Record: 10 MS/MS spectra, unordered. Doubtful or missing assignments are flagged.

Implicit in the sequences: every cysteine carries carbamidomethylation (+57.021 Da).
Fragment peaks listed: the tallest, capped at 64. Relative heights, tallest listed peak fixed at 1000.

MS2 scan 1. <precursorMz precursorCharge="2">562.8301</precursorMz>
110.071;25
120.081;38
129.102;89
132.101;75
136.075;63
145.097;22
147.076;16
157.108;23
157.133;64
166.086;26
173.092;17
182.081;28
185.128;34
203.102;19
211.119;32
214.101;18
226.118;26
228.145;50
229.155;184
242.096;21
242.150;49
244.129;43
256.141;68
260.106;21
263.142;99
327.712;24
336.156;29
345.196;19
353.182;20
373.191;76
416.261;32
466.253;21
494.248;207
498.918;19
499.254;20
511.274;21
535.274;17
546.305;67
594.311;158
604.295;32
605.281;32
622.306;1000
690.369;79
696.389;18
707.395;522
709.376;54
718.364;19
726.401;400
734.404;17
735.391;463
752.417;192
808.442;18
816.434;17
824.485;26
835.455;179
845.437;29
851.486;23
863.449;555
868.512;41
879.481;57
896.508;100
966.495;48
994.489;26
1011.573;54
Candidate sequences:
* RRQAVDVAPL, 0.65
Peaks accounted for: 132.101 [y1]; 229.155 [y2]; 726.401 [b6]; 896.508 [b8]; 709.376 [b6-NH3]; 808.442 [b7-NH3]; 879.481 [b8-NH3]; 868.512 [a8]

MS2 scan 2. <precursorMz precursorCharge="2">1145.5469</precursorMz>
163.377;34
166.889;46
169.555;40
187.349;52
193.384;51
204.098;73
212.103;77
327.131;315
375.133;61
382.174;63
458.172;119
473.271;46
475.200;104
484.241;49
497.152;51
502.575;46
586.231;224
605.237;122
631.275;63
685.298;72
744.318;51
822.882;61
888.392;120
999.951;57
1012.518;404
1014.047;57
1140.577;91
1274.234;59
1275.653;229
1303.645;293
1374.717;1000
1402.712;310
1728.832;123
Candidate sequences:
* GAGVGASRAAVDAGYVPNDMQVGQ, 0.90
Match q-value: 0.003
Peaks accounted for: 204.098 [y2]; 888.392 [y8]; 1012.518 [b12]; 1140.577 [b14]; 1303.645 [b15]; 1402.712 [b16]; 1728.832 [b19]; 1275.653 [a15]; 1374.717 [a16]; 327.131 [internal PND]; 375.133 [internal DMQ]; 458.172 [internal PNDM]; 586.231 [internal PNDMQ]; 685.298 [internal PNDMQV]

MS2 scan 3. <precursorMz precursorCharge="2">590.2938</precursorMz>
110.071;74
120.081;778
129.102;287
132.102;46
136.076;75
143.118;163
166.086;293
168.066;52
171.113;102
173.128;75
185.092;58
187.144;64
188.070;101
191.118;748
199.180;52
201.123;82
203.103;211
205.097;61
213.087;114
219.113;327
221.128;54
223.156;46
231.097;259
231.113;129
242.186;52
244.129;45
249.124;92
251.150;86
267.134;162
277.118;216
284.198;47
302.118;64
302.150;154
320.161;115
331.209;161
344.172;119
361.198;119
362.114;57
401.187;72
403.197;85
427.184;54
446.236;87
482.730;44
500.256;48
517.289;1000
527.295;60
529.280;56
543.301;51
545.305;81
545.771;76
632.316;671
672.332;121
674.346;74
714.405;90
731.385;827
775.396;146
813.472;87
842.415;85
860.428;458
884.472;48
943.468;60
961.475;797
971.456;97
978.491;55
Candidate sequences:
* AFTEVDGVRW, 0.99
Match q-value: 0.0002
Peaks accounted for: 205.097 [y1]; 361.198 [y2]; 517.289 [y4]; 632.316 [y5]; 731.385 [y6]; 860.428 [y7]; 961.475 [y8]; 219.113 [b2]; 320.161 [b3]; 344.172 [y2-NH3]; 842.415 [y7-H2O]; 943.468 [y8-H2O]; 545.771 [y9-H2O^2]; 302.150 [b3-H2O]; 191.118 [a2]; 203.103 [internal TE-CO]; 213.087 [internal TE-H2O]; 221.128 [internal FT-CO]; 231.097 [internal TE]; 231.113 [internal FT-H2O]; 249.124 [internal FT]; 120.081 [F immonium]

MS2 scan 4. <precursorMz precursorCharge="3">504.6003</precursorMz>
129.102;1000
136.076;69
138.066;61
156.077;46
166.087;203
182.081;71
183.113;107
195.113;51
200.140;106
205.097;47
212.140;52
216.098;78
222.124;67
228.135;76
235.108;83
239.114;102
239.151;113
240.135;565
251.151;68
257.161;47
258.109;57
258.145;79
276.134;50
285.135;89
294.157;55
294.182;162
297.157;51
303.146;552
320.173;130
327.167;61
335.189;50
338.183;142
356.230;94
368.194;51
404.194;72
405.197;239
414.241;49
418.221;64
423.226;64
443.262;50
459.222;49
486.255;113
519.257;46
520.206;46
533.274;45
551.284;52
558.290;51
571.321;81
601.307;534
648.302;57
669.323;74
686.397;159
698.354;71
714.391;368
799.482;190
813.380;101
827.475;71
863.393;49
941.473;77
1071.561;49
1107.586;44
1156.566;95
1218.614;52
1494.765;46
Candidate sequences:
* KQVSQKDFQEKF, 0.99
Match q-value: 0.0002
Peaks accounted for: 166.087 [y1]; 294.182 [y2]; 423.226 [y3]; 551.284 [y4]; 698.354 [y5]; 813.380 [y6]; 941.473 [y7]; 1156.566 [y9]; 257.161 [b2]; 356.230 [b3]; 443.262 [b4]; 571.321 [b5]; 1218.614 [b10]; 533.274 [y4-H2O]; 239.151 [b2-H2O]; 240.135 [b2-NH3]; 1071.561 [b9-H2O]; 459.222 [internal SQKD]; 519.257 [internal QKDF]; 520.206 [internal DFQE]

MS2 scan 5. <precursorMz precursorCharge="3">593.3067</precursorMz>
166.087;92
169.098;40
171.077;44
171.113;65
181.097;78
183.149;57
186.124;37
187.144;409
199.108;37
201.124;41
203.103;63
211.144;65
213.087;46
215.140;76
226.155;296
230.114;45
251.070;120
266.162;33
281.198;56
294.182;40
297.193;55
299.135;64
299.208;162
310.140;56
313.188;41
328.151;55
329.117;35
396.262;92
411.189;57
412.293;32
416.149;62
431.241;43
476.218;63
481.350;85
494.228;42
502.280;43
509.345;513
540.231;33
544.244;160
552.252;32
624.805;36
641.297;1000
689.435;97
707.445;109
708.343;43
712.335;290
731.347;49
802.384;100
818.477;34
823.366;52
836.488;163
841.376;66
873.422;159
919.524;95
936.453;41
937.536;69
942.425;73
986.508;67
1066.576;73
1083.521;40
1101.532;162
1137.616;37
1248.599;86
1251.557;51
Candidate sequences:
* KGIPLPTETEAPKSM(+31.99)F, 0.90
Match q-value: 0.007
Peaks accounted for: 166.087 [y1]; 329.117 [y2]; 416.149 [y3]; 544.244 [y4]; 641.297 [y5]; 712.335 [y6]; 841.376 [y7]; 942.425 [y8]; 186.124 [b2]; 299.208 [b3]; 396.262 [b4]; 509.345 [b5]; 707.445 [b7]; 836.488 [b8]; 937.536 [b9]; 1066.576 [b10]; 1137.616 [b11]; 823.366 [y7-H2O]; 1251.557 [y11-H2O]; 731.347 [y13-H2O^2]; 169.098 [b2-NH3]; 281.198 [b3-H2O]; 689.435 [b7-H2O]; 818.477 [b8-H2O]; 919.524 [b9-H2O]; 481.350 [a5]; 171.113 [internal GI]; 181.097 [internal PT-H2O]; 183.149 [internal IP-CO]; 199.108 [internal PT]; 211.144 [internal IP]; 226.155 [internal PK]; 251.070 [internal SM(+31.99)]; 297.193 [internal APK]; 310.140 [internal PTE-H2O]; 313.188 [internal PKS]; 328.151 [internal PTE]; 476.218 [internal PKSM(+31.99)]

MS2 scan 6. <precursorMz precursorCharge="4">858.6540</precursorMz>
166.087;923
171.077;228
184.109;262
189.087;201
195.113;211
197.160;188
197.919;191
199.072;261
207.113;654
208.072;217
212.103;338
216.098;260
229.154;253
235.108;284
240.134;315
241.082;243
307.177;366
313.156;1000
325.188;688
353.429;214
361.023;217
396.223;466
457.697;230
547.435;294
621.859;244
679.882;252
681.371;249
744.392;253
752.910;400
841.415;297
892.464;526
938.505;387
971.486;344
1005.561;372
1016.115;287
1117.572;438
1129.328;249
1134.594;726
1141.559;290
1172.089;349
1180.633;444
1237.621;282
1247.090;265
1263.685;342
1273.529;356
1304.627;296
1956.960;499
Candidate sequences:
* NPIAPRNEIEKIESSYDKEEQSEENTSFF picked at isotope +1, 0.90
Peaks accounted for: 166.087 [y1]; 313.156 [y2]; 212.103 [b2]; 325.188 [b3]; 396.223 [b4]; 892.464 [b8]; 1134.594 [b10]; 752.910 [b13^2]; 1956.960 [b17]; 1172.089 [b20^2]; 307.177 [b3-H2O]; 1117.572 [b10-NH3]; 679.882 [b12-NH3^2]; 744.392 [b13-NH3^2]; 184.109 [a2]; 171.077 [internal TS-H2O]; 189.087 [internal TS]; 207.113 [internal SF-CO]; 216.098 [internal QS]; 235.108 [internal SF]

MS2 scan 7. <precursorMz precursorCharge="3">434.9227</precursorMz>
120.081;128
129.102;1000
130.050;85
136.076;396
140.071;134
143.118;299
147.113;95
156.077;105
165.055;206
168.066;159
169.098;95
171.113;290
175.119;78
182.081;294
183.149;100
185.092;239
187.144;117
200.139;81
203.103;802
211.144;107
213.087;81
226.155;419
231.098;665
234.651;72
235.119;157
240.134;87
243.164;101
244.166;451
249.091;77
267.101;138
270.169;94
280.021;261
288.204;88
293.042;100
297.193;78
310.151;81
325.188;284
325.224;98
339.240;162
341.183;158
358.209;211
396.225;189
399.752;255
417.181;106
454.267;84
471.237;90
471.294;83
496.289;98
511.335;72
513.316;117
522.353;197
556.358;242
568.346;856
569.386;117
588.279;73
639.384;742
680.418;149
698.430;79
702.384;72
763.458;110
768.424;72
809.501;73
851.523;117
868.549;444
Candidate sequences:
* AKKNAAPKIAQY, 0.80
Peaks accounted for: 182.081 [y1]; 200.139 [b2]; 513.316 [b5]; 809.501 [b8]; 702.384 [y6-NH3]; 496.289 [b5-NH3]; 136.076 [Y immonium]

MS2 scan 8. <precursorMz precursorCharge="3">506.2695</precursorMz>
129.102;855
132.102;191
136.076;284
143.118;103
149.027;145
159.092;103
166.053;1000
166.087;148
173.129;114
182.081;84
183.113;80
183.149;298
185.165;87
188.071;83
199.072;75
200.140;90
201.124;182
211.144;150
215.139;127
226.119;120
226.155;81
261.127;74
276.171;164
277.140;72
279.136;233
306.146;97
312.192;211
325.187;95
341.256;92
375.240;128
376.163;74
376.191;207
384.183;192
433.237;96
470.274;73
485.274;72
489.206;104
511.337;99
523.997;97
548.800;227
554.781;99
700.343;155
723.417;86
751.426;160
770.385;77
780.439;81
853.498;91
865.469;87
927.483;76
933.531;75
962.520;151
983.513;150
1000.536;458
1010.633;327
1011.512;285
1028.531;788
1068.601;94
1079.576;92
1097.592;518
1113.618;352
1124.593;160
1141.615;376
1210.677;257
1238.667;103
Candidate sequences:
* HRTKIDNYIPIM(+15.99), 0.99
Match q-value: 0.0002
Peaks accounted for: 166.053 [y1]; 279.136 [y2]; 376.191 [y3]; 751.426 [b6]; 865.469 [b7]; 433.237 [b7^2]; 1028.531 [b8]; 1141.615 [b9]; 1238.667 [b10]; 215.139 [y2-CH4SO]; 261.127 [y2-H2O]; 312.192 [y3-CH4SO]; 277.140 [b2-NH3]; 1011.512 [b8-NH3]; 1124.593 [b9-NH3]; 1000.536 [a8]; 1113.618 [a9]; 1210.677 [a10]; 136.076 [Y immonium]

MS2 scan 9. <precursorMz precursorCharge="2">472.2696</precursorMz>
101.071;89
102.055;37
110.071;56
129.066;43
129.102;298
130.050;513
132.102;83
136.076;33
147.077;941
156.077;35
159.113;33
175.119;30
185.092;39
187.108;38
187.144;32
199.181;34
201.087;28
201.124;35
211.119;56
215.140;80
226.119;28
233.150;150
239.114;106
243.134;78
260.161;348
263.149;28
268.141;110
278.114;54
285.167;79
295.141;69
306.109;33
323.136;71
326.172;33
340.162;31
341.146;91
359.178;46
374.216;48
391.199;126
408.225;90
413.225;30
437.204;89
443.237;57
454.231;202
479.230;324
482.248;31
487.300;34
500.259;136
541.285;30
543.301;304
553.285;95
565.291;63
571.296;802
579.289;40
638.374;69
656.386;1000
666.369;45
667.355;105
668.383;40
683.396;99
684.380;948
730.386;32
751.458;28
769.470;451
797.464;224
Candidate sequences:
* QRQSAILQ, 0.99
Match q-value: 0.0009
Peaks accounted for: 147.077 [y1]; 260.161 [y2]; 285.167 [b2]; 413.225 [b3]; 500.259 [b4]; 571.296 [b5]; 684.380 [b6]; 797.464 [b7]; 129.066 [y1-H2O]; 130.050 [y1-NH3]; 243.134 [y2-NH3]; 268.141 [b2-NH3]; 482.248 [b4-H2O]; 553.285 [b5-H2O]; 666.369 [b6-H2O]; 667.355 [b6-NH3]; 101.071 [a1]; 543.301 [a5]; 656.386 [a6]; 769.470 [a7]; 443.237 [internal RQSA]

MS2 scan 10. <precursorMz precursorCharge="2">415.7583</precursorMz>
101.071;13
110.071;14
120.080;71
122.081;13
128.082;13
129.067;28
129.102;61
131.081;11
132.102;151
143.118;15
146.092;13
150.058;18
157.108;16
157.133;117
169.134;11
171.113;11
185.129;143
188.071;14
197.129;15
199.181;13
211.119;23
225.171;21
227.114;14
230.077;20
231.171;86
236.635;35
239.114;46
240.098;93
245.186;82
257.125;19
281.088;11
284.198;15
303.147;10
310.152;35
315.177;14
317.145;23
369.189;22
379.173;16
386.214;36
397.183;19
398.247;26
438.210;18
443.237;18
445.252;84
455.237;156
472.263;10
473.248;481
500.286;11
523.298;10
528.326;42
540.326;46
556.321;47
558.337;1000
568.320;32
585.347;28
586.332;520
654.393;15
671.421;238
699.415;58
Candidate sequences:
* RSAASIIL, 0.99
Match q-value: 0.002
Peaks accounted for: 132.102 [y1]; 245.186 [y2]; 315.177 [b3]; 386.214 [b4]; 473.248 [b5]; 586.332 [b6]; 699.415 [b7]; 227.114 [b2-NH3]; 369.189 [b4-NH3]; 455.237 [b5-H2O]; 568.320 [b6-H2O]; 445.252 [a5]; 558.337 [a6]; 671.421 [a7]; 317.145 [internal SAAS]

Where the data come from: Sample: Caenorhabditis elegans. Enzyme used for proteolysis: chymotrypsin.